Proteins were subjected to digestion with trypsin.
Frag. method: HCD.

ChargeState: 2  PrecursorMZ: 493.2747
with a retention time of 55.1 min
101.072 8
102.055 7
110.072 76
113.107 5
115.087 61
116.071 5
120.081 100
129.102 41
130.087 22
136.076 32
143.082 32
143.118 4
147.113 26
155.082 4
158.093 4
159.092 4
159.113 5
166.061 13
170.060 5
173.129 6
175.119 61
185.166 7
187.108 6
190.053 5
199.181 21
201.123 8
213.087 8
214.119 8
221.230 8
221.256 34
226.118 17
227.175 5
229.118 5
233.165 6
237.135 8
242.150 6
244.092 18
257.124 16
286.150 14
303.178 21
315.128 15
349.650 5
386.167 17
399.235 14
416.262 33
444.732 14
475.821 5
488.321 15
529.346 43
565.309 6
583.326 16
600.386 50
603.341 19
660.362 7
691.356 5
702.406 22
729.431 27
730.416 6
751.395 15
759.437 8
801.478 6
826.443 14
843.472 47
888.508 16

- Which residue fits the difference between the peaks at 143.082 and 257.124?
  Measured gap 114.042 versus residue mass 114.043: a match to asparagine (N).

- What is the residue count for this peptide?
  Number of residues: 8.

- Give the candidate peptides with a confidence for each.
  [+43.0058]-VNEALLQR
Assignment confidence: high

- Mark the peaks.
  175.12 y1
115.09 a1
600.39 y5
843.47 y7
529.35 y4
416.26 y3
143.08 b1
729.43 y6
303.18 y2
386.17 b3
257.12 b2
315.13 NEA internal
399.24 y3-NH3
286.15 y2-NH3
826.44 y7-NH3
101.07 imm. Q
102.06 imm. E
158.09 y1-NH3

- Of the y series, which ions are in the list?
  y1, y2, y3, y4, y5, y6 and y7.

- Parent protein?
  Aromatic-L-amino-acid decarboxylase (DDC, P20711), residues 419 to 426.